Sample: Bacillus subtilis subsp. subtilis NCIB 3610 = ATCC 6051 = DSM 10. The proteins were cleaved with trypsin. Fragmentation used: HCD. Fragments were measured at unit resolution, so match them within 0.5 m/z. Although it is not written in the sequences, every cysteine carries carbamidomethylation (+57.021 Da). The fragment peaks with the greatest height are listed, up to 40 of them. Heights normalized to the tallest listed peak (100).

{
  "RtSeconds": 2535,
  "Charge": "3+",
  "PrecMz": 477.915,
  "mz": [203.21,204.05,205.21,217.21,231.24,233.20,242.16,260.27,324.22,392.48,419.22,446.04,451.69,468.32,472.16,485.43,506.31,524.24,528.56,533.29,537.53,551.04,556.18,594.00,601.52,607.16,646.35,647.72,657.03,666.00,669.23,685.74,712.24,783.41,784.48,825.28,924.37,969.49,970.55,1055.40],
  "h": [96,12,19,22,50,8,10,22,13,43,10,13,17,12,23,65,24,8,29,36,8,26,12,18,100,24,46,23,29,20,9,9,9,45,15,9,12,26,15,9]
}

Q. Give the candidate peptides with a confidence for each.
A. TETMWHLSSVIK, 0.99

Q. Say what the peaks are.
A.
- y10²⁺, 601.52
- y8²⁺, 485.43
- b2, 231.24
- y6, 646.35
- y7, 783.41
- y7²⁺, 392.48
- y5, 533.29
- y11-H2O²⁺, 657.03
- y8, 969.49
- y9²⁺, 551.04
- prec-H2O³⁺, 472.16
- y2, 260.27
- y11²⁺, 666.00
- y8 isotope, 970.55
- y7 isotope, 784.48
- y2-H2O, 242.16
- b9-H2O, 1055.40
- b9²⁺, 537.53

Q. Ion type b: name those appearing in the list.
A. b2 and b9.